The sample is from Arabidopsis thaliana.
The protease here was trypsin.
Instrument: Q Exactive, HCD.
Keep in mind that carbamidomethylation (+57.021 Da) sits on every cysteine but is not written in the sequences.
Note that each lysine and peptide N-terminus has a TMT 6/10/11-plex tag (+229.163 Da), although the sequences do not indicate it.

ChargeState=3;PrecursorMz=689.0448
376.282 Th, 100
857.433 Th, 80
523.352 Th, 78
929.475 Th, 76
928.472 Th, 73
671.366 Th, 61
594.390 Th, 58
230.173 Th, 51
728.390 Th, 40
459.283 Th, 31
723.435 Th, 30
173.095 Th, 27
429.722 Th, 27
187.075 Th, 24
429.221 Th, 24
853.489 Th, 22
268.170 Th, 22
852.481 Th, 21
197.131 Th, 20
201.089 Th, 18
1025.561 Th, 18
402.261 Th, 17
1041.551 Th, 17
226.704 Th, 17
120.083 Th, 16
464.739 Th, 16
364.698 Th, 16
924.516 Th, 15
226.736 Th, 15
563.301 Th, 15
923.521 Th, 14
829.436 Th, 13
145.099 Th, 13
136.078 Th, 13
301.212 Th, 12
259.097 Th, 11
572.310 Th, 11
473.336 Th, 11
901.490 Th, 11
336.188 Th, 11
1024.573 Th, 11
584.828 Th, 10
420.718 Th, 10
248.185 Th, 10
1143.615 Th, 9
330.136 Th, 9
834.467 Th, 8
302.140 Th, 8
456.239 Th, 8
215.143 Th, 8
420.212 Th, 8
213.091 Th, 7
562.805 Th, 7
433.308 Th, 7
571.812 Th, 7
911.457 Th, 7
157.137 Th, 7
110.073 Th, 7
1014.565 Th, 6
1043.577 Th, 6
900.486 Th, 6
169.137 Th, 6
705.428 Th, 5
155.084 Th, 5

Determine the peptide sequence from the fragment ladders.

Precursor (3+) at m/z 689.0448: neutral mass 2064.113 Da.

For the y series, read from the C-terminus and start from water plus a proton (19.018):
y1 376.282: +357.264 = K(+229.16)
y2 523.352: +147.070 = F
y3 594.390: +71.038 = A
y4 723.435: +129.045 = E
y5 852.481: +129.046 = E
y6 923.521: +71.040 = A
y7 1024.573: +101.052 = T
From the end of the y ladder to the whole peptide (MH+): 1040.55 = a gap of unknown composition

b series, read from the N-terminus, starting from a proton (1.007):
b1 301.212: +300.205 = A with the terminal +229.16
b2 402.261: +101.049 = T
b3 459.283: +57.022 = G
b5 671.366: +212.083 = possibly D + P (order not shown)
b6 728.390: +57.024 = G
b7 857.433: +129.043 = E
b8 928.472: +71.039 = A
b9 1041.551: +113.079 = L/I

Result: ATG<212.083>GEALTAEEAFK, incomplete where a mass is shown. Read L as L or I.

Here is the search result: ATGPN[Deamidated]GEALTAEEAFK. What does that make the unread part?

Gap 212.083 -> PN[Deamidated] (212.080)
Peptide mass: 2064.078 Da (calculated).

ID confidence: 0.95
Identified fragments:
120.083  Imm-F
145.099  internal-TA-CO
155.084  internal-GP
173.095  internal-TA
187.075  internal-GE
197.131  internal-LT-H2O
201.089  internal-EA
213.091  internal-PN[Deamidated]
215.143  internal-LT
230.173  intact tag
259.097  internal-EE
301.212  b_1
302.140  internal-TAE
330.136  internal-AEE
376.282  y_1
402.261  b_2
459.283  b_3
523.352  y_2
594.390  y_3
671.366  b_5
705.428  y_4-H2O
723.435  y_4
728.390  b_6
829.436  a_7
834.467  y_5-H2O
852.481  y_5
853.489  y_5 M+1
857.433  b_7
900.486  a_8
923.521  y_6
924.516  y_6 M+1
928.472  b_8
929.475  b_8 M+1
1024.573  y_7
1041.551  b_9